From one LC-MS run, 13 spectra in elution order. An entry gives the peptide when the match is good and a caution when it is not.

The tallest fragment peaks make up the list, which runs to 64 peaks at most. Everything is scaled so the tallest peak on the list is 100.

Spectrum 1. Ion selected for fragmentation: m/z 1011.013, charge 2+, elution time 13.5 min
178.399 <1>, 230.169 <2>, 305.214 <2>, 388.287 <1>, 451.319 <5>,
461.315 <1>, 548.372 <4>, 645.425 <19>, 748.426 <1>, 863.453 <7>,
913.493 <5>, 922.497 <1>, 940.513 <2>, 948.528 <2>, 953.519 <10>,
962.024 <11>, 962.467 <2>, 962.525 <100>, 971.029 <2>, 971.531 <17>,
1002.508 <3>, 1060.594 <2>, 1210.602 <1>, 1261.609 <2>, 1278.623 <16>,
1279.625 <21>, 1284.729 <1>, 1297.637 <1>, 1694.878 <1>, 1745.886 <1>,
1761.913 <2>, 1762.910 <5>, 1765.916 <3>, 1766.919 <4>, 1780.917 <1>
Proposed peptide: (+304.21)-RASEDTTSGS(+79.97)PPK(+304.21), leaning; alternatively (+304.21)-RASEDTTS(+79.97)GSPPK(+304.21), doubtful; alternatively (+304.21)-RASEDT(+79.97)TSGSPPK(+304.21), doubtful; alternatively (+304.21)-RASEDTT(+79.97)SGSPPK(+304.21), doubtful
These differ only in where the modification sits.
Species: Homo sapiens
Fragment assignments, taking the likeliest candidate: 305.214 = intact tag; 451.319 = y1; 461.315 = b1; 548.372 = y2; 645.425 = y3; 748.426 = b4; 863.453 = b5; 962.024 = precursor-98^2+; 1002.508 = precursor-17^2+; 1060.594 = y8-98; 1278.623 = b10-98; 1279.625 = b10-98 13C

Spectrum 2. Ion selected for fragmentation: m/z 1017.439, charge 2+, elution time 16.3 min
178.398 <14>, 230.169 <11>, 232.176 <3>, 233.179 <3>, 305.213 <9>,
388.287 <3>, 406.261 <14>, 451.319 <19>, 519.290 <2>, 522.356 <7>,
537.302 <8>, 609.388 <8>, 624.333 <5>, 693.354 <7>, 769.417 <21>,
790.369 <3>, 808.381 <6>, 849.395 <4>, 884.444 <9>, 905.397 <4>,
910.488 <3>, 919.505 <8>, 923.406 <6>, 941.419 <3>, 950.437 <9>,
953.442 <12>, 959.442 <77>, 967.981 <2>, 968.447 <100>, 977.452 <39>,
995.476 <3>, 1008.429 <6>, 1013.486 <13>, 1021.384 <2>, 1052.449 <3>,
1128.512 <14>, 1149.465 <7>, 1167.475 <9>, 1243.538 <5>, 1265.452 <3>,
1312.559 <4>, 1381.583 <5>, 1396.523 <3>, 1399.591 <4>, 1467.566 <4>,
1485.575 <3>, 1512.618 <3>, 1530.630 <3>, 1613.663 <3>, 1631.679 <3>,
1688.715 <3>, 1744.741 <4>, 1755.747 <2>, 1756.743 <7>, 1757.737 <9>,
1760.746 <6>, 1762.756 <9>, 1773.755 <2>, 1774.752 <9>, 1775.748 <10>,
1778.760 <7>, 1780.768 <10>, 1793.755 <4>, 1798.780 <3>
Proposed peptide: (+304.21)-TMSS(+79.97)DDEDC(+57.02)SAK(+304.21), confident
Modifications: a TMTpro tag on the N-terminus, phosphorylation on S4, carbamidomethylation on C9 and a TMTpro tag on K12 | Monoisotopic mass: 2032.8616 Da | Explained intensity: 49% | Species: Homo sapiens
Fragment assignments: 305.213 = intact tag; 406.261 = b1; 451.319 = y1; 519.290 = b2-18; 522.356 = y2; 537.302 = b2; 609.388 = y3; 624.333 = b3; 693.354 = b4-98; 769.417 = y4; 808.381 = b5-98; 884.444 = y5; 923.406 = b6-98; 968.447 = precursor-98^2+; 995.476 = y6-18; 1008.429 = precursor-18^2+; 1013.486 = y6; 1021.384 = b6; 1052.449 = b7-98; 1128.512 = y7; 1167.475 = b8-98; 1243.538 = y8; 1265.452 = b8; 1312.559 = y9-98; 1399.591 = y10-98; 1485.575 = b11-98; 1530.630 = y11-98

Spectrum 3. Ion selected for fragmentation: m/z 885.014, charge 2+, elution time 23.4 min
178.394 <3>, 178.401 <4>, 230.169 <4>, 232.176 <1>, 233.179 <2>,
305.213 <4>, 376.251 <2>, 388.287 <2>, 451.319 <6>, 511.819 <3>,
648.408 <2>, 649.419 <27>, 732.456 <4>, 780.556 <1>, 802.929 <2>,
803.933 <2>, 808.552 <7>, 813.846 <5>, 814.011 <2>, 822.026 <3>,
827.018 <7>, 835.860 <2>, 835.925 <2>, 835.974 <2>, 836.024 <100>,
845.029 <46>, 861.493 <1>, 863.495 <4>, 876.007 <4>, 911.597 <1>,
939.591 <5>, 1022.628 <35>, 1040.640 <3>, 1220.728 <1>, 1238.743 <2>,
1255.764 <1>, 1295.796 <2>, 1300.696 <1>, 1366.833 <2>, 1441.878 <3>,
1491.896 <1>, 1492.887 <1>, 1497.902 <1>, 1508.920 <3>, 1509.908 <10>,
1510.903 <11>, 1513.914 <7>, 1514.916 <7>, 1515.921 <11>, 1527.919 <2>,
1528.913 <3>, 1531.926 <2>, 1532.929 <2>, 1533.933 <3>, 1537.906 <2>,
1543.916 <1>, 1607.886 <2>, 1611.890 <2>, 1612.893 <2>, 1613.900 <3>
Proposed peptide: (+304.21)-AK(+304.21)MT(+79.97)PTK(+304.21), confident
Modifications: a TMTpro tag on the N-terminus, a TMTpro tag on K2, phosphorylation on T4 and a TMTpro tag on K7 | Monoisotopic mass: 1768.0140 Da | Explained intensity: 54%
Fragment assignments: 305.213 = intact tag; 376.251 = b1; 451.319 = y1; 511.819 = b4-98^2+; 648.408 = y6-98^2+; 649.419 = y3; 732.456 = y4-98; 780.556 = a2; 808.552 = b2; 836.024 = precursor-98^2+; 863.495 = y5-98; 876.007 = precursor-18^2+; 911.597 = a3; 939.591 = b3; 1022.628 = b4-98; 1220.728 = b6-98; 1295.796 = y6-98; 1300.696 = b6-18

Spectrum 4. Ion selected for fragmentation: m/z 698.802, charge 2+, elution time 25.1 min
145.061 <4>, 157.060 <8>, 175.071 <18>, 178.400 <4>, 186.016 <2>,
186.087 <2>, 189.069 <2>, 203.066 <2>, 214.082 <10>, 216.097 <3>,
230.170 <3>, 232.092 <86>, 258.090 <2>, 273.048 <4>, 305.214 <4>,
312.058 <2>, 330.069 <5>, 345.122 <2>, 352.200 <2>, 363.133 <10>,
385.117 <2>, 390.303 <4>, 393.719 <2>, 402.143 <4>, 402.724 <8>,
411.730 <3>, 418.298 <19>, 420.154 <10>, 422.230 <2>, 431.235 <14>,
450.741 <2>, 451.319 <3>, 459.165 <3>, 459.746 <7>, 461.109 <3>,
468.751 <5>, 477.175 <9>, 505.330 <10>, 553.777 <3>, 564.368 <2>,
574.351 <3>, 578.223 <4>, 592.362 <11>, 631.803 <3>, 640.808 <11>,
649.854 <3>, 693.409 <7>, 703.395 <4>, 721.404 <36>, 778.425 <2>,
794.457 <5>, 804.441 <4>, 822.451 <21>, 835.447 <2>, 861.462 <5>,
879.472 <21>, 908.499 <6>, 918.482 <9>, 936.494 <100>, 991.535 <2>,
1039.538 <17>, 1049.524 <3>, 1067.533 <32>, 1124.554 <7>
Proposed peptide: (+304.21)-LSSETGGMGSS(+79.97), leaning; alternatively (+304.21)-LSSETGGMGS(+79.97)S, doubtful
These differ only in where the modification sits.
Species: Homo sapiens
Fragment assignments, taking the likeliest candidate: 145.061 = GS internal; 175.071 = y2-98; 186.016 = y1; 189.069 = GM internal; 216.097 = TGG internal; 232.092 = y3-98; 273.048 = y2; 305.214 = intact tag; 312.058 = y3-18; 330.069 = y3; 363.133 = y4-98; 390.303 = a1; 418.298 = b1; 420.154 = y5-98; 461.109 = y4; 477.175 = y6-98; 505.330 = b2; 564.368 = a3; 574.351 = b3-18; 578.223 = y7-98; 592.362 = b3; 693.409 = a4; 703.395 = b4-18; 721.404 = b4; 794.457 = a5; 804.441 = b5-18; 822.451 = b5; 861.462 = b6-18; 879.472 = b6; 908.499 = a7; 918.482 = b7-18; 936.494 = b7; 1039.538 = a8; 1049.524 = b8-18; 1067.533 = b8; 1124.554 = b9

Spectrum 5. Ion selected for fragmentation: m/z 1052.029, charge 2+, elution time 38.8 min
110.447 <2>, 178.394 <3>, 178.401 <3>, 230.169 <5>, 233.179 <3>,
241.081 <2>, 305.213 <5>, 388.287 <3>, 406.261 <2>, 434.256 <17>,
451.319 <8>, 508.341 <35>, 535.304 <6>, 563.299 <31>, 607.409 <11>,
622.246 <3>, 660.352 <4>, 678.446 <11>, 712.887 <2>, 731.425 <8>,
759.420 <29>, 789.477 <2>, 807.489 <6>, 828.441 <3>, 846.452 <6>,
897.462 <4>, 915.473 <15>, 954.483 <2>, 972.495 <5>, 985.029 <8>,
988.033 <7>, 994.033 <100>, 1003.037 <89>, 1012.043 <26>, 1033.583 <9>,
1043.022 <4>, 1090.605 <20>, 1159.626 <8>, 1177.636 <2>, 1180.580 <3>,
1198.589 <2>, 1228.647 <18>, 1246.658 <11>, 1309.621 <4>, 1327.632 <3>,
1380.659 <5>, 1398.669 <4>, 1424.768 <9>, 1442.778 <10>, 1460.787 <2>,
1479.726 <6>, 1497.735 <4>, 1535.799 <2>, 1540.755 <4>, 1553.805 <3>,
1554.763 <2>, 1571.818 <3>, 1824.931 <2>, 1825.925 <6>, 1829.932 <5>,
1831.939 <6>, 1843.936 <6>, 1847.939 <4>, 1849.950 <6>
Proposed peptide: (+304.21)-EEPVSS(+79.97)GPEEAVGK(+304.21), fairly confident; alternatively (+304.21)-EEPVS(+79.97)SGPEEAVGK(+304.21), doubtful
These differ only in where the modification sits.
Modifications: a TMTpro tag on the N-terminus, phosphorylation on S6 and a TMTpro tag on K14 | Monoisotopic mass: 2102.0430 Da | Explained intensity: 59% | Species: Homo sapiens
Fragment assignments, taking the likeliest candidate: 305.213 = intact tag; 406.261 = a1; 434.256 = b1; 451.319 = y1; 508.341 = y2; 535.304 = a2; 563.299 = b2; 607.409 = y3; 660.352 = b3; 678.446 = y4; 731.425 = a4; 759.420 = b4; 789.477 = y5-18; 807.489 = y5; 828.441 = b5-18; 846.452 = b5; 915.473 = b6-98; 972.495 = b7-98; 1003.037 = precursor-98^2+; 1033.583 = y7; 1043.022 = precursor-18^2+; 1090.605 = y8; 1159.626 = y9-98; 1198.589 = b9-98; 1246.658 = y10-98; 1327.632 = b10-98; 1398.669 = b11-98; 1442.778 = y12-98; 1497.735 = b12-98; 1540.755 = y12; 1554.763 = b13-98; 1571.818 = y13-98

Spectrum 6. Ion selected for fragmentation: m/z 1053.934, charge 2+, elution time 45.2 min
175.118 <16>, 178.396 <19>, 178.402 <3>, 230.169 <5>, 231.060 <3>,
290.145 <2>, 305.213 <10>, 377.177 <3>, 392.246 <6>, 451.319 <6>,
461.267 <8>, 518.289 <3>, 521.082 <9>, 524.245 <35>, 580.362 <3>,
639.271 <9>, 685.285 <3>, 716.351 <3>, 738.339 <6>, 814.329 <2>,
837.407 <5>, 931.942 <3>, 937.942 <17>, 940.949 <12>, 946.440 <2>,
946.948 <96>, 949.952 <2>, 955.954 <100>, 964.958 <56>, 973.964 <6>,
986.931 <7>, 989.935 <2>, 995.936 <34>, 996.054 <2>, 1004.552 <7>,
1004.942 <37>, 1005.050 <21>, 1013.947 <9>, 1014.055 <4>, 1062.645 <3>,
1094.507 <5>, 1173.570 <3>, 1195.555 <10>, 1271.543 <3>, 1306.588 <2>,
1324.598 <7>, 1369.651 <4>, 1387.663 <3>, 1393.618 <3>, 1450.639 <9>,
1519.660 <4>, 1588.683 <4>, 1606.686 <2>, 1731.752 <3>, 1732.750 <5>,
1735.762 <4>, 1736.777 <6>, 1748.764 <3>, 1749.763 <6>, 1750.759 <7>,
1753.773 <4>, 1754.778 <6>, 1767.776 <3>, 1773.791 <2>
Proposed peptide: (+304.21)-SS(+79.97)GS(+79.97)ETEQVVDFSDR, fairly confident
Modifications: a TMTpro tag on the N-terminus, phosphorylation on S2 and phosphorylation on S4 | Monoisotopic mass: 2105.8516 Da | Explained intensity: 27% | Species: Homo sapiens
Fragment assignments: 175.118 = y1; 290.145 = y2; 305.213 = intact tag; 377.177 = y3; 392.246 = b1; 461.267 = b2-98; 518.289 = b3-98; 524.245 = y4; 639.271 = y5; 685.285 = b4-98; 738.339 = y6; 814.329 = b5-98; 837.407 = y7; 1004.942 = precursor-98^2+; 1094.507 = y9; 1195.555 = y10; 1271.543 = b9-98; 1306.588 = y11-18; 1324.598 = y11; 1393.618 = y12-98; 1450.639 = y13-98

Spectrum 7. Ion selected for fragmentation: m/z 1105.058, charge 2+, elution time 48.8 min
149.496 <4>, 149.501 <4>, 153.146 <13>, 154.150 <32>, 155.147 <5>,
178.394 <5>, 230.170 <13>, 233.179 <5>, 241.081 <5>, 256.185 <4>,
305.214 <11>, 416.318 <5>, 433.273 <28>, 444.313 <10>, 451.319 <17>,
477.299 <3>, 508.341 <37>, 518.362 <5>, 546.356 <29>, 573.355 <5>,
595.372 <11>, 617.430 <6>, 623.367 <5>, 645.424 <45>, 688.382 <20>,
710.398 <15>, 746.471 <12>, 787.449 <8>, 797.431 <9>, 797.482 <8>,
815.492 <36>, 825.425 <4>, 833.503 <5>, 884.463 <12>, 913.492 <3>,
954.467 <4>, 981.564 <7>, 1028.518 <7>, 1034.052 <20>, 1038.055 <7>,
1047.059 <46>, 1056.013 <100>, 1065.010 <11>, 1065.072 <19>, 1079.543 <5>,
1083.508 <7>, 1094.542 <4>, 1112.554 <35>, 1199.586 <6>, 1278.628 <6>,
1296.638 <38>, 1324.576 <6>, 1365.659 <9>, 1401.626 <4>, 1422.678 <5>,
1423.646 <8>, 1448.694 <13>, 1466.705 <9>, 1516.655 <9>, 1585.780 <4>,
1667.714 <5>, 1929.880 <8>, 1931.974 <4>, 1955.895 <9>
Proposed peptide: (+304.21)-QLVTS(+79.97)PSPMSSSDGK(+304.21), confident
Modifications: a TMTpro tag on the N-terminus, phosphorylation on S5 and a TMTpro tag on K15 | Monoisotopic mass: 2208.0994 Da | Explained intensity: 44% | Species: Homo sapiens
Fragment assignments: 305.214 = intact tag; 433.273 = b1; 451.319 = y1; 508.341 = y2; 518.362 = a2; 546.356 = b2; 617.430 = a3; 623.367 = y3; 645.424 = b3; 710.398 = y4; 746.471 = b4; 797.431 = y5; 815.492 = b5-98; 884.463 = y6; 1079.543 = b7-18; 1094.542 = y8-18; 1112.554 = y8; 1199.586 = y9; 1278.628 = y10-18; 1296.638 = y10; 1365.659 = y11-98; 1466.705 = y12-98

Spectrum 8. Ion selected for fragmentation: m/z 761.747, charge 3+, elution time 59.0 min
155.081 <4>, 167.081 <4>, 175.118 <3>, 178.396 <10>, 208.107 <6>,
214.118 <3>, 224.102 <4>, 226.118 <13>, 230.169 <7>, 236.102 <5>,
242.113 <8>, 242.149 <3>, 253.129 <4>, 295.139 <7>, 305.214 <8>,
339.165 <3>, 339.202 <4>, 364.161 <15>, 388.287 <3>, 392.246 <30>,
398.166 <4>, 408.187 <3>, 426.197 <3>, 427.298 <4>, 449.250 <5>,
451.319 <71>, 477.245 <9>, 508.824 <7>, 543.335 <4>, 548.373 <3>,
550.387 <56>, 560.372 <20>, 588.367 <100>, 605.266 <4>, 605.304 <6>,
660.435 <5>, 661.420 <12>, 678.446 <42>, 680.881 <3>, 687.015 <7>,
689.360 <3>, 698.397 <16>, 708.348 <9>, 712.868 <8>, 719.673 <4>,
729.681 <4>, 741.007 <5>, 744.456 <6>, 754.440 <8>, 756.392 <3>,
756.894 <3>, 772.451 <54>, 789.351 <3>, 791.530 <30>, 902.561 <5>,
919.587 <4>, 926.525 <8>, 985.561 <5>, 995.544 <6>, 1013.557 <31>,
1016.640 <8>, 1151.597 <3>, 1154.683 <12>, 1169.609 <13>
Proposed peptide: (+304.21)-SPVPSPGSSS(+79.97)PQLQVK(+304.21), fairly confident
Modifications: a TMTpro tag on the N-terminus, phosphorylation on S10 and a TMTpro tag on K16 | Monoisotopic mass: 2282.2169 Da | Explained intensity: 76% | Species: Homo sapiens
Fragment assignments: 155.081 = PG internal; 224.102 = SPG-18 internal; 226.118 = PQ internal; 242.113 = SPG internal; 242.149 = QL internal; 305.214 = intact tag; 339.165 = PSPG internal; 339.202 = PQL internal; 392.246 = b1; 426.197 = PSPGS internal; 451.319 = y1; 508.824 = y6^2+; 543.335 = y7-98^2+; 550.387 = y2; 560.372 = a3; 588.367 = b3; 660.435 = y3-18; 661.420 = y3-17; 678.446 = y3; 744.456 = a5; 754.440 = b5-18; 756.392 = y11^2+; 756.894 = y11^2+ 13C; 772.451 = b5; 791.530 = y4; 902.561 = y5-17; 919.587 = y5; 926.525 = b7; 985.561 = a8; 995.544 = b8-18; 1013.557 = b8; 1016.640 = y6; 1169.609 = b10-98

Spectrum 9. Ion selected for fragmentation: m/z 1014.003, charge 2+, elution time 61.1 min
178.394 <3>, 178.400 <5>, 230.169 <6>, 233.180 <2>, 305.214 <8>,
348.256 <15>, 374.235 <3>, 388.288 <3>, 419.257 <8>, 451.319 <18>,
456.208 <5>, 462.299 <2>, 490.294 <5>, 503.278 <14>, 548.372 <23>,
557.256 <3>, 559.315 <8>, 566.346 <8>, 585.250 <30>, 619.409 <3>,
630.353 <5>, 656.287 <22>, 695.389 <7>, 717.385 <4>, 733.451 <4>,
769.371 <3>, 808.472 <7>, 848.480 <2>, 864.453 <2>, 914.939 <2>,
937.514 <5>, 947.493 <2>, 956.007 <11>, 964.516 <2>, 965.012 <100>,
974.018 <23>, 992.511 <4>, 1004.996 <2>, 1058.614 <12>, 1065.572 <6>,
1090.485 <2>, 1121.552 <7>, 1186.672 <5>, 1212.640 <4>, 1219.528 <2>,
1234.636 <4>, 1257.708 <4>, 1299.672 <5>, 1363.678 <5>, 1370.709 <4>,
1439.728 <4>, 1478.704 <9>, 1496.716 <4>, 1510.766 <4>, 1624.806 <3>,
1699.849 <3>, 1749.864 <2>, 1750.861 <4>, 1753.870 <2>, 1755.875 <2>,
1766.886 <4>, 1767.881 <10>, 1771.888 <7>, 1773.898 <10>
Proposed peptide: (+304.21)-NAS(+79.97)ASFQELEDK(+304.21), confident
Modifications: a TMTpro tag on the N-terminus, phosphorylation on S3 and a TMTpro tag on K12 | Monoisotopic mass: 2025.9905 Da | Explained intensity: 49% | Species: Homo sapiens
Fragment assignments: 305.214 = intact tag; 419.257 = b1; 451.319 = y1; 462.299 = a2; 490.294 = b2; 559.315 = b3-98; 566.346 = y2; 630.353 = b4-98; 695.389 = y3; 717.385 = b5-98; 808.472 = y4; 864.453 = b6-98; 937.514 = y5; 965.012 = precursor-98^2+; 992.511 = b7-98; 1004.996 = precursor-18^2+; 1065.572 = y6; 1090.485 = b7; 1121.552 = b8-98; 1212.640 = y7; 1219.528 = b8; 1234.636 = b9-98; 1299.672 = y8; 1363.678 = b10-98; 1370.709 = y9; 1439.728 = y10-98; 1478.704 = b11-98; 1510.766 = y11-98

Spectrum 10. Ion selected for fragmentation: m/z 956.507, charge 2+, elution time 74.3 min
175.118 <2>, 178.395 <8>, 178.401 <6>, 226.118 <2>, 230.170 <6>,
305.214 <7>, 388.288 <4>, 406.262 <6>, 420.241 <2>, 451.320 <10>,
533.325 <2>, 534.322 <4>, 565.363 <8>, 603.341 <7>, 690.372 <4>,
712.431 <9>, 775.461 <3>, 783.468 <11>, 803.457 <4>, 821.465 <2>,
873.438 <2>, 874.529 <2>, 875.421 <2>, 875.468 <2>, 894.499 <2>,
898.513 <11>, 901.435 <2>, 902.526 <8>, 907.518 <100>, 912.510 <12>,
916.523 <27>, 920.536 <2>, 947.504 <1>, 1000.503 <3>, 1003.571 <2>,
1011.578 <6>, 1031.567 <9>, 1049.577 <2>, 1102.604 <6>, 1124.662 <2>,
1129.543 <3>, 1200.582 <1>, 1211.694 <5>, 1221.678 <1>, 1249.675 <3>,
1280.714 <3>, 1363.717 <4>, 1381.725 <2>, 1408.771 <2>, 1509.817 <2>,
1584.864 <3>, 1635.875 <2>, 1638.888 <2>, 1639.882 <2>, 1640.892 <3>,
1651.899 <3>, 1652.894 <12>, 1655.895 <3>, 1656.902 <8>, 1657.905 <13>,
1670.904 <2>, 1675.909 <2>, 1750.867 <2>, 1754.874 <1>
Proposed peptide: (+304.21)-TQS(+79.97)SLVEAFNK(+304.21), confident
Modifications: a TMTpro tag on the N-terminus, phosphorylation on S3 and a TMTpro tag on K11 | Monoisotopic mass: 1911.0000 Da | Explained intensity: 62% | Species: Homo sapiens
Fragment assignments: 305.214 = intact tag; 406.262 = b1; 451.320 = y1; 534.322 = b2; 565.363 = y2; 603.341 = b3-98; 690.372 = b4-98; 712.431 = y3; 783.468 = y4; 803.457 = b5-98; 873.438 = a5; 894.499 = y5-18; 901.435 = b5; 902.526 = b6-98; 907.518 = precursor-98^2+; 912.510 = y5; 947.504 = precursor-18^2+; 1000.503 = b6; 1011.578 = y6; 1031.567 = b7-98; 1102.604 = b8-98; 1124.662 = y7; 1129.543 = b7; 1200.582 = b8; 1211.694 = y8; 1249.675 = b9-98; 1280.714 = y9-98; 1363.717 = b10-98; 1408.771 = y10-98

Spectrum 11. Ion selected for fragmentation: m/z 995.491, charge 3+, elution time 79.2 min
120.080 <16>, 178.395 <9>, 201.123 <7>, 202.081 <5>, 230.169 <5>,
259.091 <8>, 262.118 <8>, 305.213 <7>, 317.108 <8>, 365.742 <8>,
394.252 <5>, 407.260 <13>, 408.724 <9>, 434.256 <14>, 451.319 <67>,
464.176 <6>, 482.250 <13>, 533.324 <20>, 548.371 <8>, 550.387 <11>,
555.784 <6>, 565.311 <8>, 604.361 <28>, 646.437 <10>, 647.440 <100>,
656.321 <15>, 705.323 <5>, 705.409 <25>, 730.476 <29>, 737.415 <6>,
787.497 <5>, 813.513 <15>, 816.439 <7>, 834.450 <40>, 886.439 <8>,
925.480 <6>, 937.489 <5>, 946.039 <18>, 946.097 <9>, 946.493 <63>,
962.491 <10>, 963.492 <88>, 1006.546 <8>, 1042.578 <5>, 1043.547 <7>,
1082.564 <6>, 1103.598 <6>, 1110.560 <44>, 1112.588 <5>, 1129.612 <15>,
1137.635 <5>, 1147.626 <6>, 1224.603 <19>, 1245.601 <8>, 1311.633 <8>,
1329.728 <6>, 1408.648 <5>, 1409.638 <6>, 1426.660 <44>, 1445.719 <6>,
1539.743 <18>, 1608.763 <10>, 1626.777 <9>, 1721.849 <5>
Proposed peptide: (+304.21)-EVATEEFNSDISLSDNTT(+79.97)PVK(+304.21), confident
Modifications: a TMTpro tag on the N-terminus, phosphorylation on T18 and a TMTpro tag on K21 | Monoisotopic mass: 2983.4560 Da | Explained intensity: 71% | Species: Homo sapiens
Fragment assignments: 120.080 = imm. F; 201.123 = IS internal; 202.081 = NS internal; 259.091 = EE internal; 262.118 = FN internal; 305.213 = intact tag; 317.108 = NSD internal; 365.742 = y4-98^2+; 434.256 = b1; 451.319 = y1; 464.176 = FNSD internal; 533.324 = b2; 550.387 = y2; 604.361 = b3; 647.440 = y3; 705.409 = b4; 730.476 = y4-98; 816.439 = b5-18; 834.450 = b5; 962.491 = y15-98^2+; 963.492 = b6; 1043.547 = y6; 1082.564 = a7; 1110.560 = b7; 1147.626 = y8-98; 1224.603 = b8; 1245.601 = y8; 1311.633 = b9; 1408.648 = b10-18; 1409.638 = b10-17; 1426.660 = b10; 1445.719 = y10; 1539.743 = b11; 1608.763 = b12-18; 1626.777 = b12; 1721.849 = b13-18

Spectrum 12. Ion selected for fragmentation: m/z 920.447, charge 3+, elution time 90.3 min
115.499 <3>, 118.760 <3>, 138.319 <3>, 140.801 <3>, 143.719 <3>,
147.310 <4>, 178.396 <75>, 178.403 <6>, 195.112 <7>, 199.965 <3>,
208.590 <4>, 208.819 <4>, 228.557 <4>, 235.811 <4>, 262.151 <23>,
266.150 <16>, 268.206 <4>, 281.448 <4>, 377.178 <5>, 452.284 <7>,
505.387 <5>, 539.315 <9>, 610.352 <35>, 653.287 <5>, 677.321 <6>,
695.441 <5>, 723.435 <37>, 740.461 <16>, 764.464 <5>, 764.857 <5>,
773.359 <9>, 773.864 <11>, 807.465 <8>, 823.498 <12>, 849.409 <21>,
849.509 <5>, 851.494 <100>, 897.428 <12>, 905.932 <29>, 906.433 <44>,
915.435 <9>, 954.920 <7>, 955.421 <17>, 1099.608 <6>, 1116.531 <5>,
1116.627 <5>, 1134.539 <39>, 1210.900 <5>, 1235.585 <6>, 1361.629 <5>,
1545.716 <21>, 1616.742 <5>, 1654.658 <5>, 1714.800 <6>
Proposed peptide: (+304.21)-FSALQPPAPSGS(+79.97)TPSTPVEFDSR, leaning; alternatively (+304.21)-FSALQPPAPS(+79.97)GSTPSTPVEFDSR, doubtful; alternatively (+304.21)-FSALQPPAPSGST(+79.97)PSTPVEFDSR, doubtful
These differ only in where the modification sits.
Species: Homo sapiens
Fragment assignments, taking the likeliest candidate: 195.112 = PP internal; 262.151 = y2; 266.150 = PPA internal; 377.178 = y3; 452.284 = b1; 539.315 = b2; 610.352 = b3; 653.287 = y5; 695.441 = a4; 723.435 = b4; 773.359 = y15-98^2+; 773.864 = y15-98^2+ 13C; 823.498 = a5; 849.409 = y7; 851.494 = b5; 905.932 = y18-98^2+; 906.433 = y18-98^2+ 13C; 954.920 = y18^2+; 1099.608 = b8-17; 1116.531 = y10-18; 1116.627 = b8; 1134.539 = y10; 1235.585 = y11; 1361.629 = y13-98; 1545.716 = y15-98; 1616.742 = y16-98

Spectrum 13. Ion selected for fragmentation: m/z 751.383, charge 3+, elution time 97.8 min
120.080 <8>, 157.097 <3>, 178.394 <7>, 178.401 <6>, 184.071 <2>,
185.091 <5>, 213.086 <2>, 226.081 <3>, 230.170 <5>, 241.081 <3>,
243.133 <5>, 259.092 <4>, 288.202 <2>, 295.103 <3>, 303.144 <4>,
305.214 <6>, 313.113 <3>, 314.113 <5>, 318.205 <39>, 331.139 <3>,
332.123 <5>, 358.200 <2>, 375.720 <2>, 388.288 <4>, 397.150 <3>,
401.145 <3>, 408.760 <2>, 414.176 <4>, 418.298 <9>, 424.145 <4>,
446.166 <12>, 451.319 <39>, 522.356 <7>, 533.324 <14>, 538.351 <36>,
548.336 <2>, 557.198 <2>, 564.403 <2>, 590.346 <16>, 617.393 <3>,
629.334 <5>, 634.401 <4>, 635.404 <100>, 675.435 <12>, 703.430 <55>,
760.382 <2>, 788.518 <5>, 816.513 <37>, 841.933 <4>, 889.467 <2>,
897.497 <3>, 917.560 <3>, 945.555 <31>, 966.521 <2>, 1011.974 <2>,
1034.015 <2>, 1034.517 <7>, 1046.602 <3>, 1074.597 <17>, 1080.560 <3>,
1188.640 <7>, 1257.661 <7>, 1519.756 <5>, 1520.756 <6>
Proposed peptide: (+304.21)-LDGLLEENS(+79.97)FDPSK(+304.21), confident
Modifications: a TMTpro tag on the N-terminus, phosphorylation on S9 and a TMTpro tag on K14 | Monoisotopic mass: 2251.1270 Da | Explained intensity: 80% | Species: Homo sapiens
Fragment assignments: 120.080 = imm. F; 157.097 = PS-28 internal; 185.091 = PS internal; 213.086 = DP internal; 241.081 = EE-18 internal; 243.133 = LE internal; 259.092 = EE internal; 305.214 = intact tag; 318.205 = y3^2+; 375.720 = y4^2+; 418.298 = b1; 451.319 = y1; 533.324 = b2; 538.351 = y2; 590.346 = b3; 617.393 = y3-18; 635.404 = y3; 675.435 = a4; 703.430 = b4; 788.518 = a5; 816.513 = b5; 897.497 = y5; 917.560 = a6; 945.555 = b6; 966.521 = y6-98; 1046.602 = a7; 1074.597 = b7; 1080.560 = y7-98; 1188.640 = b8; 1257.661 = b9-98; 1519.756 = b11-98; 1520.756 = b11-98 13C

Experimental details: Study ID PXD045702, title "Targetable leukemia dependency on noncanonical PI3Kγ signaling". Species of origin: Homo sapiens. The study examines the dependency of acute leukemia cells on noncanonical PI3Kγ signaling, including PAK1 as a substrate, and the effects of the PI3Kγ inhibitor eganelisib. These runs are two injections of one TMTpro-18plex multiplexed phosphopeptide-enriched sample, so the conditions are mixed within each run. Experimental condition: extract: phosphopeptide enrichment (Fe-NTA). Proteolysis was carried out with trypsin. Instrument = Orbitrap Fusion Lumos; fragmentation = HCD.